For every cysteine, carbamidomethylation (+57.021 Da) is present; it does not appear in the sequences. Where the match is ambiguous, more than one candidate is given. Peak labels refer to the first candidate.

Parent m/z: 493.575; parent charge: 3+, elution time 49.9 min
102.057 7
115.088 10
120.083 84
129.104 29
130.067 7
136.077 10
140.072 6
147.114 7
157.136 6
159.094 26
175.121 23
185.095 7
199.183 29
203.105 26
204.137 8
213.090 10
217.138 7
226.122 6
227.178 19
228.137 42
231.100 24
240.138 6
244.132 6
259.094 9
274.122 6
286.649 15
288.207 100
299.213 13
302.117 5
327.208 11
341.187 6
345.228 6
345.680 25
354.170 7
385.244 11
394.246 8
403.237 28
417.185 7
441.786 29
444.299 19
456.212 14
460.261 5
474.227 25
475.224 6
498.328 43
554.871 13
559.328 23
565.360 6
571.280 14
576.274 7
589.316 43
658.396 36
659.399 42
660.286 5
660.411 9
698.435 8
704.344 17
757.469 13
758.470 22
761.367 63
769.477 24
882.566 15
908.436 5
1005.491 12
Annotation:
175.121 y1 +R
288.207 y2 +I
403.237 y3 +D
589.316 y4 +W
704.344 y5 +D
761.367 y6 +G
908.436 y7 +F
1005.491 y8 +P
231.100 b2 +TE
474.227 b4 +KD
571.280 b5 +P
286.649 y4-NH3²⁺
213.090 b2-H2O
341.187 b3-H2O
456.212 b4-H2O
203.105 a2
244.132 internal-KD
274.122 internal-DW-CO
302.117 internal-DW
417.185 internal-DPFG
102.057 Imm-E
120.083 Imm-F
159.094 Imm-W
Peptide: TEKDPFGDWDIR
Est. probability: 99%
PTMs: none | Formula: C66H95N17O22 | Calculated mass: 1477.6838 Da | Matched intensity: 48% | Cleavages seen: 9 of 11 | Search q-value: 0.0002 | Protein: Cell division protein FtsZ (ftsZ, A0AAW9K2R4) | Precursor neutral mass: 1477.703 Da | Residues the ladder does not order: T1-E2, K3-D4
Probably co-isolated: GGLVVDVGIR, charge 2, m/z 492.80; its peaks: b3 228.137, b4 327.208, y3 345.228, y4 444.299, y5 559.328, y6 658.396, y7 757.469

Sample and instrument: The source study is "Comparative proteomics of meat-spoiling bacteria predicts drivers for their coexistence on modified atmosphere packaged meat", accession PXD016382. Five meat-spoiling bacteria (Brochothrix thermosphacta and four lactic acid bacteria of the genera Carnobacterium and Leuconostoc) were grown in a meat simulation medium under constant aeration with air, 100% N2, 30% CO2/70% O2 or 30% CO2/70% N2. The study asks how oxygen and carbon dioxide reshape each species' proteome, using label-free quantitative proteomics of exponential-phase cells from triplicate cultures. Conditions of this sample: material: bacterial cells; medium: meat simulation medium; time: exponential growth phase. Proteolytic enzyme: trypsin. The spectra come from Q Exactive HF-X, and fragmentation was by HCD.